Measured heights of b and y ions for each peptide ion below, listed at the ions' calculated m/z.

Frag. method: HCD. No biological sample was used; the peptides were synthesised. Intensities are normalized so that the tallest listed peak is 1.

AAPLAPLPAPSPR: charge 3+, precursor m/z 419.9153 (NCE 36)
456.257(1.00) y4
624.346(0.67) y6
175.119(0.56) y1
527.294(0.28) y5
353.218(0.23) b4
424.255(0.23) b5
834.483(0.18) y8
143.081(0.15) b2
272.172(0.13) y2
312.677(0.11) y6^2+
359.204(0.11) y3
240.134(0.10) b3
905.520(0.05) y9
228.632(0.04) y4^2+
521.308(0.04) b6
737.430(0.03) y7

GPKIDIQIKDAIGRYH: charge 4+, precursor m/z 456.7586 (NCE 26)
438.582(1.00) y11^3+
511.287(0.92) b5
480.257(0.72) y8^2+
536.799(0.69) y9^2+
532.263(0.66) y4
557.318(0.59) y14^3+
590.340(0.39) b11^2+
514.619(0.36) y13^3+
624.372(0.34) b6
156.077(0.26) y1
358.696(0.26) y6^2+
600.828(0.21) y10^2+
554.822(0.20) b10^2+
831.411(0.18) y7
416.209(0.17) y7^2+
714.883(0.17) y12^2+
752.430(0.17) b7
155.081(0.15) b2
502.631(0.14) b14^3+
556.986(0.14) b15^3+
645.347(0.13) y5
283.176(0.12) b3
396.261(0.11) b4
323.177(0.10) y5^2+
376.719(0.10) b7^2+
476.925(0.10) y12^3+
657.370(0.10) y11^2+
716.384(0.10) y6
358.201(0.09) y9^3+
400.888(0.09) y10^3+
753.444(0.08) b14^2+
320.507(0.06) y8^3+
771.425(0.06) y13^2+
266.635(0.05) y4^2+
256.147(0.04) b5^2+
319.140(0.04) y2
865.514(0.04) b8
312.689(0.03) b6^2+
959.506(0.03) y8
433.261(0.02) b8^2+

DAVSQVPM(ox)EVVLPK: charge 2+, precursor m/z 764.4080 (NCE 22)
928.517(1.00) y8
600.299(0.32) b6
1027.586(0.22) y9
244.166(0.21) y2
1242.676(0.17) y11
286.140(0.16) b3
621.842(0.15) y11^2+
501.230(0.13) b5
357.250(0.09) y3
1284.650(0.09) b12
187.071(0.08) b2
1155.644(0.08) y10
373.172(0.06) b4
671.376(0.05) y12^2+
1171.566(0.05) b11
464.762(0.04) y8^2+
456.318(0.03) y4
578.326(0.02) y10^2+
1072.498(0.02) b10
514.296(0.01) y9^2+
555.386(0.01) y5

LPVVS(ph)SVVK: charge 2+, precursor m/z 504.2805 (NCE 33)
447.738(1.00) y8^2+
147.113(0.27) y1
211.144(0.19) b2
894.470(0.13) y8
246.181(0.12) y2
698.348(0.09) y6
797.417(0.09) y7
432.282(0.07) y4
599.280(0.06) y5
310.213(0.05) b3
409.281(0.03) b4
762.380(0.01) b7

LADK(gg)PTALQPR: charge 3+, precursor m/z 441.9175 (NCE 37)
782.452(1.00) y7
272.172(0.53) y2
513.314(0.50) y4
584.352(0.45) y5
685.399(0.37) y6
400.230(0.31) y3
175.119(0.25) y1
185.128(0.17) b2
542.293(0.06) b4
300.155(0.05) b3
391.730(0.05) y7^2+
811.431(0.03) b7
512.799(0.02) y8^2+
740.394(0.02) b6